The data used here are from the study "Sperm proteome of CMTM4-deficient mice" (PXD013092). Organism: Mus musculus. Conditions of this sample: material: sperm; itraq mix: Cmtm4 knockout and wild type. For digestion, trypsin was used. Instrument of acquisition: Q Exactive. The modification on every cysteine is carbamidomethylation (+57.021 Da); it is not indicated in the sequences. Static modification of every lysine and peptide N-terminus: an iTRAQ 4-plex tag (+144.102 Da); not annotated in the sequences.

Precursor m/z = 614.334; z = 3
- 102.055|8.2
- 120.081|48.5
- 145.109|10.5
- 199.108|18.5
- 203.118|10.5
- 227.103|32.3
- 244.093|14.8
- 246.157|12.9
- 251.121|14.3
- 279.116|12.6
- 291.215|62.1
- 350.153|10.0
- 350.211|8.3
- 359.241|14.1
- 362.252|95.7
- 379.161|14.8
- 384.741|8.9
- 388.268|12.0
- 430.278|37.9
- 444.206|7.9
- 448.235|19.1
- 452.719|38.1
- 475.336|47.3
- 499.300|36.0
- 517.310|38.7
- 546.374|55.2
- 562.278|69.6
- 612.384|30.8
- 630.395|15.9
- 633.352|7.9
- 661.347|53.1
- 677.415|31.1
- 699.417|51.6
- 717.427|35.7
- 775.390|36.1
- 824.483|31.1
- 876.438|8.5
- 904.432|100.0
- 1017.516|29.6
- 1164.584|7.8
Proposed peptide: TAMNVNEIFMAIAK (0.99)
PTMs: only the fixed ones
Calculated monoisotopic mass: 1839.9830 Da
Intensity explained: 66%
Backbone bonds with an ion: 12 of 13
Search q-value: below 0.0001
Source protein: Ras-related protein Rab-5C (Rab5c, P35278)
Position in protein: 167-180
Protein's organism: Mus musculus
Identified fragments:
- 102.055|8.2 [immonium E]
- 120.081|48.5 [immonium F]
- 145.109|10.5 [tag ion]
- 199.108|18.5 [unknown]
- 203.118|10.5 [unknown]
- 227.103|32.3 [unknown]
- 244.093|14.8 [int. NE]
- 246.157|12.9 [b1]
- 251.121|14.3 [int. FM-CO]
- 279.116|12.6 [int. FM]
- 291.215|62.1 [y1]
- 350.153|10.0 [int. FMA]
- 350.211|8.3 [unknown]
- 359.241|14.1 [unknown]
- 362.252|95.7 [y2]
- 379.161|14.8 [unknown]
- 384.741|8.9 [unknown]
- 388.268|12.0 [unknown]
- 430.278|37.9 [unknown]
- 444.206|7.9 [unknown]
- 448.235|19.1 [b3]
- 452.719|38.1 [unknown]
- 475.336|47.3 [y3]
- 499.300|36.0 [unknown]
- 517.310|38.7 [unknown]
- 546.374|55.2 [y4]
- 562.278|69.6 [b4]
- 612.384|30.8 [unknown]
- 630.395|15.9 [unknown]
- 633.352|7.9 [a5]
- 661.347|53.1 [b5]
- 677.415|31.1 [y5]
- 699.417|51.6 [unknown]
- 717.427|35.7 [unknown]
- 775.390|36.1 [b6]
- 824.483|31.1 [y6]
- 876.438|8.5 [a7]
- 904.432|100.0 [b7]
- 1017.516|29.6 [b8]
- 1164.584|7.8 [b9]